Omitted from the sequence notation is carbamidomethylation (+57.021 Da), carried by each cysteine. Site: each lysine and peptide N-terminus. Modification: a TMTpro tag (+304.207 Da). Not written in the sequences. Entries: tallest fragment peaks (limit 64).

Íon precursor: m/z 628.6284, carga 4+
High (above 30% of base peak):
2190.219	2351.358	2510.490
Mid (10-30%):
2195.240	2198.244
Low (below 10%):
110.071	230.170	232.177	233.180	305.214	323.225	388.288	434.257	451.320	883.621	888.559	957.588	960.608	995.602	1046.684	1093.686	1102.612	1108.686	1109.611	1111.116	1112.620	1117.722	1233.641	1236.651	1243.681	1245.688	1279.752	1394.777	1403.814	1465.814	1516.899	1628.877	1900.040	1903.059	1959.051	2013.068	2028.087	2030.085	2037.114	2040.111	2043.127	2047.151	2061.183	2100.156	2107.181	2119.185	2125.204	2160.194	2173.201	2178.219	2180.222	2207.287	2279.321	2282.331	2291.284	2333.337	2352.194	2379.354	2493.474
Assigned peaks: y1 +K 451.320, y2 +K 883.621, y3 +Y 1046.684, y4 +A 1117.722, y7 +GND 1403.814, y8 +L 1516.899, b1 +E 434.257, b3 +KE 995.602, b4 +L 1108.686, b6 +GN 1279.752, b7 +D 1394.777, b8 +A 1465.814, b9 +Y 1628.877, b10 +K 2061.183, tag ion 305.214
Ranked matches:
- EKELGNDAYKK (prob. 0.90)
Modifications: only the fixed ones; Molecular formula: C88[13C]28H191N19[15N]8O32; Calculated monoisotopic mass: 2510.4851 Da; Error: -0.2 ppm; Intensity explained: 11%; Backbone bonds with an ion: 8 of 10; Protein match: Stress-induced-phosphoprotein 1 (Stip1, O35814); Protein positions: 228-238; Taxon: Rattus norvegicus; Neutral mass: 2510.484 Da; Order not shown by the fragments: K2-E3, G5-N6

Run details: organism=Rattus norvegicus. Sample details: material: hippocampus; time: aged (70 weeks old at start); tmt mix: ethanol gavage and water gavage rats; fraction: 6. The peptides result from digestion with trypsin. Mass spectrometer: Q Exactive HF.